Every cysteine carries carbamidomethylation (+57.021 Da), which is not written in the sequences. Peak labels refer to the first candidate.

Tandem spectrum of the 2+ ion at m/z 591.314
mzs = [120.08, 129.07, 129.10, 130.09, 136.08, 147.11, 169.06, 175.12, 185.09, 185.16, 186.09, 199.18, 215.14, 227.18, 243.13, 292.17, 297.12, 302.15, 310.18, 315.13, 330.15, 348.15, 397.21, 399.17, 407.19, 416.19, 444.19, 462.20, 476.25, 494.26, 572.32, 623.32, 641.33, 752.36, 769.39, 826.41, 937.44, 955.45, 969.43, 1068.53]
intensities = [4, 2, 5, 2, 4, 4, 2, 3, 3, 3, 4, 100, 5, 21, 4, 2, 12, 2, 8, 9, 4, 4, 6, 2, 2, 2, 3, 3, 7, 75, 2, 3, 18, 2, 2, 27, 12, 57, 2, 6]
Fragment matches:
y1 147.11
y2 310.18
y3 397.21
y4 494.26
y5 641.33
y6 769.39
y7 826.41
y8 955.45
y9 1068.53
b2 227.18
y1-H2O 129.10
y1-NH3 130.09
y2-H2O 292.17
y4-H2O 476.25
y5-H2O 623.32
y6-NH3 752.36
y8-H2O 937.44
a2 199.18
internal-PS 185.09
internal-GQ 186.09
internal-IE-CO 215.14
internal-IE 243.13
internal-EGQ-H2O 297.12
internal-EGQ 315.13
internal-PSY-H2O 330.15
internal-PSY 348.15
internal-EGQF 462.20
F immonium 120.08
Y immonium 136.08
Leading candidate: LIEGQFPSYK (confidence 99%)
Modifications: none; Taxon: Dehalobacter restrictus; Neutral mass: 1180.613 Da

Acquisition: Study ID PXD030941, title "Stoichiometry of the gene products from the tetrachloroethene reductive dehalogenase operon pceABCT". This sample is of Dehalobacter restrictus origin. enzyme=trypsin. Spectra from Orbitrap Exploris 480, fragmentation method HCD.